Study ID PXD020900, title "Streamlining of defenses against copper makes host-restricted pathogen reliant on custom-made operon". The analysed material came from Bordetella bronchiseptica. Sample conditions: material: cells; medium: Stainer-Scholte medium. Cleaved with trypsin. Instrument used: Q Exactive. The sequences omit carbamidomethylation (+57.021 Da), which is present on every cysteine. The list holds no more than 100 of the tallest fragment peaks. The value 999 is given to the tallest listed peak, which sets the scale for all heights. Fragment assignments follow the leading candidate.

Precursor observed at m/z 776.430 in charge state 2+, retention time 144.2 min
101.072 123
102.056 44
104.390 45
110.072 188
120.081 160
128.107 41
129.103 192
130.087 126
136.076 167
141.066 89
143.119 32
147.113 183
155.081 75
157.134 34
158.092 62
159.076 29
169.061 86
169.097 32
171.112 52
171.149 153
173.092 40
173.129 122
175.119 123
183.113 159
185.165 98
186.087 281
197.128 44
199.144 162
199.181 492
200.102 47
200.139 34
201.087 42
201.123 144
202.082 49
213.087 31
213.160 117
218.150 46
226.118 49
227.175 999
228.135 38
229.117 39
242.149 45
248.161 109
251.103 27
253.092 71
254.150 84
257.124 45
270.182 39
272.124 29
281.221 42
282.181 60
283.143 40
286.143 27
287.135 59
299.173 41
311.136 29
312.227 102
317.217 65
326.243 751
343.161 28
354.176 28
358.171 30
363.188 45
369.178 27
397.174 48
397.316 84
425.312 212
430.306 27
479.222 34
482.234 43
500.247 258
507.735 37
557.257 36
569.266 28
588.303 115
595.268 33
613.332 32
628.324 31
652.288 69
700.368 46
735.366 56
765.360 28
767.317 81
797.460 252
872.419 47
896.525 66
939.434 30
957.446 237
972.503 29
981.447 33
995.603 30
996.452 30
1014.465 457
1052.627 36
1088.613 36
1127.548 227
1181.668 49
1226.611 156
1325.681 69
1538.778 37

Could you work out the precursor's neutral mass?
The m/z less the proton mass (1.00728), all multiplied by 2, is 1550.845 Da.

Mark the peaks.
y1: 147.113
y2: 248.161
y3: 363.188
y4: 500.247
y5: 613.332
y6: 700.368
y8: 957.446
y8^2+: 479.222
y9: 1014.465
y9^2+: 507.735
y10: 1127.548
y11: 1226.611
y12: 1325.681
b2: 227.175
b3: 326.243
b4: 425.312
b10: 1052.627
y1-18: 129.103
y1-17: 130.087
y4-18: 482.234
y8-18: 939.434
y9-18: 996.452
a2: 199.181
a4: 397.316
int. IG-28: 143.119
int. GP: 155.081
int. IG: 171.112
int. VV-28: 171.149
int. SI-28: 173.129
int. SI-18: 183.113
int. IV-28: 185.165
int. VV: 199.144
int. SI: 201.123
int. IV: 213.160
int. HD: 253.092
int. VIG: 270.182
int. IVV: 312.227
int. PCSIH: 595.268
imm(H): 110.072

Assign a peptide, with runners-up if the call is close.
LIVVIGPCSIHDTK
Probability correct: 99%

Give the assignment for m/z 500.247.
The signal at m/z 500.247 is annotated y4: the last 4 residues (HDTK), charge 1+.

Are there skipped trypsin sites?
No, none.

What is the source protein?
Phospho-2-dehydro-3-deoxyheptonate aldolase (L490_1727, A0ABR4RCA8), residues 54 to 67.

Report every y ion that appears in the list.
y1, y2, y3, y4, y5, y6, y8, y9, y10, y11 and y12.